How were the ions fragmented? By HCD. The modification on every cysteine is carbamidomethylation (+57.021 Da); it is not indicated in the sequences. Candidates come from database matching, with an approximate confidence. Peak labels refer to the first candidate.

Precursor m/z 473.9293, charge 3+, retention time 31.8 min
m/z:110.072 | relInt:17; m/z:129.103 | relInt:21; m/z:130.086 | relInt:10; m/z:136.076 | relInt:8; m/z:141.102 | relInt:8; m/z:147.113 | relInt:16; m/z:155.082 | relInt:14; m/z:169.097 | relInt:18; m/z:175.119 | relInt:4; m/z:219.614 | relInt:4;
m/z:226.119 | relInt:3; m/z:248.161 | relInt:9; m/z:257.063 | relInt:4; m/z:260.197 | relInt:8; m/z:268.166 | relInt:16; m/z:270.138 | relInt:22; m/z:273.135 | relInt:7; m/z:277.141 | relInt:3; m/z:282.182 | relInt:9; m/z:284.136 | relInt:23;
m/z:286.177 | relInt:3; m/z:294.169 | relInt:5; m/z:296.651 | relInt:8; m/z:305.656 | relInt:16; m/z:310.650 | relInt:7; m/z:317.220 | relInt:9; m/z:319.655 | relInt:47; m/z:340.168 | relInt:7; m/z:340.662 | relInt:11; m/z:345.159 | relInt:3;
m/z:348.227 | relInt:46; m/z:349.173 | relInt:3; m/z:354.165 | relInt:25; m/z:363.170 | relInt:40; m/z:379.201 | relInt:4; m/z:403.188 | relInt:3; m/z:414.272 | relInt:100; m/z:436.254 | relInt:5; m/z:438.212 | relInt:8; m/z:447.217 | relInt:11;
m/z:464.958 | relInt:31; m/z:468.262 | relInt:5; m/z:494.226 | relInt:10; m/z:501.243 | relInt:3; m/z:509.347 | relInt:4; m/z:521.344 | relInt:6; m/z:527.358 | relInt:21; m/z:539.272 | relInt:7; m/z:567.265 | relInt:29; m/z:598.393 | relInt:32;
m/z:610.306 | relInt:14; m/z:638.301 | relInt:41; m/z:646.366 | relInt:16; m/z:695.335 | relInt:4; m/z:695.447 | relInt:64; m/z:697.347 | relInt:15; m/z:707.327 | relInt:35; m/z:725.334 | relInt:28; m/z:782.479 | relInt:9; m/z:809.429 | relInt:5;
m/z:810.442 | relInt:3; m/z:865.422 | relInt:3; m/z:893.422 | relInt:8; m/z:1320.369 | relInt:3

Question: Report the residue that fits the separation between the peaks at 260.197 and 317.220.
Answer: Subtraction gives 57.023, which matches the residue mass of glycine (G) (57.021).

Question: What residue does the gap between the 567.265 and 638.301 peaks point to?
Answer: Peak-to-peak difference 71.036; matches alanine (A), residue mass 71.037.

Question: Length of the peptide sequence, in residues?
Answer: The peptide is 14 residues long.

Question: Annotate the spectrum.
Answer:
- y1, 147.113
- y2, 260.197
- y3, 317.220
- y4, 414.272
- y5, 527.358
- y6, 598.393
- y7, 695.447
- y7^2+, 348.227
- y8, 782.479
- b2, 294.169
- b4^2+, 219.614
- b5, 567.265
- b5^2+, 284.136
- b6, 638.301
- b6^2+, 319.655
- b7, 725.334
- b7^2+, 363.170
- b9, 893.422
- b9^2+, 447.217
- y1-H2O, 129.103
- y1-NH3, 130.086
- b2-NH3, 277.141
- b6-H2O^2+, 310.650
- b7-H2O, 707.327
- b7-H2O^2+, 354.165
- b8-NH3^2+, 403.188
- a5, 539.272
- a6, 610.306
- internal-PA-CO, 141.102
- internal-PG, 155.082
- internal-PA, 169.097
- internal-LPG, 268.166
- internal-PAL, 282.182
- internal-PALPG, 436.254
- immonium H, 110.072

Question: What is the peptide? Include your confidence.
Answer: HRGSEASPALPGLK
Assignment confidence: 99%

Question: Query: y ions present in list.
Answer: y1, y2, y3, y4, y5, y6, y7 and y8.

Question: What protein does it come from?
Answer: Tumor necrosis factor receptor superfamily member 13B (TNFRSF13B, O14836), residues 141 to 154.

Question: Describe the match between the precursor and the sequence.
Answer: That is an error of +2.2 ppm, since the calculated m/z is 473.9283.